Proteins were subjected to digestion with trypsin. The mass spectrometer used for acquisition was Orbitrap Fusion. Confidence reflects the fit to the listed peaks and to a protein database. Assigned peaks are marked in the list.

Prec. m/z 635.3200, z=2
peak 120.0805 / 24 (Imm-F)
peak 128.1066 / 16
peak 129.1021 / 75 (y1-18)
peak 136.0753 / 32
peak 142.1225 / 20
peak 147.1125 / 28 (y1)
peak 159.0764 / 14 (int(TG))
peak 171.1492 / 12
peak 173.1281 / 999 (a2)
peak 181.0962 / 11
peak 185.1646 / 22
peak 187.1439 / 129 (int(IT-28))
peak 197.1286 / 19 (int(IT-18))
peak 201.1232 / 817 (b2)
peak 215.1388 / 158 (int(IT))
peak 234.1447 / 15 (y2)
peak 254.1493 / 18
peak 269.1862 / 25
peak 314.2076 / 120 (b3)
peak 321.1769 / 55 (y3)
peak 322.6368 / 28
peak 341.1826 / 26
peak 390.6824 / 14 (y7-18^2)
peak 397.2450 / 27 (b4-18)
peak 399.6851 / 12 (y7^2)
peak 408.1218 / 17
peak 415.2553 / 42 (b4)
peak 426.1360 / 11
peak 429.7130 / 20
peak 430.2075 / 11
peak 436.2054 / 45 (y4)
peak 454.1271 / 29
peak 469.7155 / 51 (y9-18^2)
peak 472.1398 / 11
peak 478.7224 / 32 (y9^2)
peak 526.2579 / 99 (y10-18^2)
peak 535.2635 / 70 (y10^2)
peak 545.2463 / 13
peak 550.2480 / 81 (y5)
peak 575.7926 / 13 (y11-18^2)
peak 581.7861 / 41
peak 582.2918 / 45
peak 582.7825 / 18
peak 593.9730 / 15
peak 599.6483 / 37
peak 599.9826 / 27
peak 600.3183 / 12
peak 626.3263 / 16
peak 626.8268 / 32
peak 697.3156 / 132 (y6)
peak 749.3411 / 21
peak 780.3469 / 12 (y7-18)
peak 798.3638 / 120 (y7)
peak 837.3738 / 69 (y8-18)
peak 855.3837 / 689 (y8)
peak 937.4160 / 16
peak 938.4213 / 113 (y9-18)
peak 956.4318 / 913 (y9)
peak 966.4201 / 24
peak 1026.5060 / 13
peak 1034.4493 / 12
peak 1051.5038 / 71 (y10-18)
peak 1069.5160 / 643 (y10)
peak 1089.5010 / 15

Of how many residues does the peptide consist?
It has 12 residues.

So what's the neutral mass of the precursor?
With 1.00728 as the proton mass, (m/z − 1.00728) × 2 = 1268.625 Da.

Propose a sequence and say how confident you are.
TVITGTFNDSSK (0.99)

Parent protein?
BMP family ABC transporter substrate-binding protein (ABID13_001328, A0A3E2VHB8, Enterocloster citroniae), residues 214 to 225 (not unique: other genes encoding it, 1).

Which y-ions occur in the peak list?
y1, y2, y3, y4, y5, y6, y7, y8, y9 and y10.

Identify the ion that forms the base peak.
Peak m/z 173.1281 -> a2: the first 2 residues (TV), charge 1+, minus CO.